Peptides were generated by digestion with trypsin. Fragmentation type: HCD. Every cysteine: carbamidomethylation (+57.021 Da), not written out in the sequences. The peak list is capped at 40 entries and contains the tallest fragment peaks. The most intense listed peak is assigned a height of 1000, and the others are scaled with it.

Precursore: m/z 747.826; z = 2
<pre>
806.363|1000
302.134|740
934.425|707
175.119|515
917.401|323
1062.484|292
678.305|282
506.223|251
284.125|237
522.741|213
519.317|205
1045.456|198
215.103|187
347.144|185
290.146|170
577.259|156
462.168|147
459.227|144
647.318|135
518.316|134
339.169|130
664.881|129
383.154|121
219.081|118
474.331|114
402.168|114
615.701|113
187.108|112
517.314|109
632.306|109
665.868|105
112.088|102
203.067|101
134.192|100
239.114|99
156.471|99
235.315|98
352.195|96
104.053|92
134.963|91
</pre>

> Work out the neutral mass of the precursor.
(m/z − 1.00728) × 2 = 1493.637 Da.

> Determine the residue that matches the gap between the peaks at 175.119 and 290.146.
The separation is 115.027, consistent with aspartate (D) at residue mass 115.027.

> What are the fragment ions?
Imm-M: 104.053
Imm-R-NH3: 112.088
y1: 175.119
a2: 187.108
int DS: 203.067
b2: 215.103
int SM: 219.081
b3-H2O: 284.125
y2: 290.146
b3: 302.134
int DSMQ: 462.168
y4: 506.223
y10-H2O(2+): 522.741
y5: 577.259
y6: 678.305
y8: 806.363
y9-NH3: 917.401
y9: 934.425
y10-NH3: 1045.456
y10: 1062.484

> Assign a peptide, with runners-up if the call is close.
VDSMQQGATASEDR
Estimated confidence: firm, 99%
Competing matches: none found

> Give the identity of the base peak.
mz=806.363; ion=y8; description=the last 8 residues (GATASEDR), charge 1+

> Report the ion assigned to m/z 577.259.
For m/z 577.259, the assignment is y5: the last 5 residues (ASEDR), charge 1+.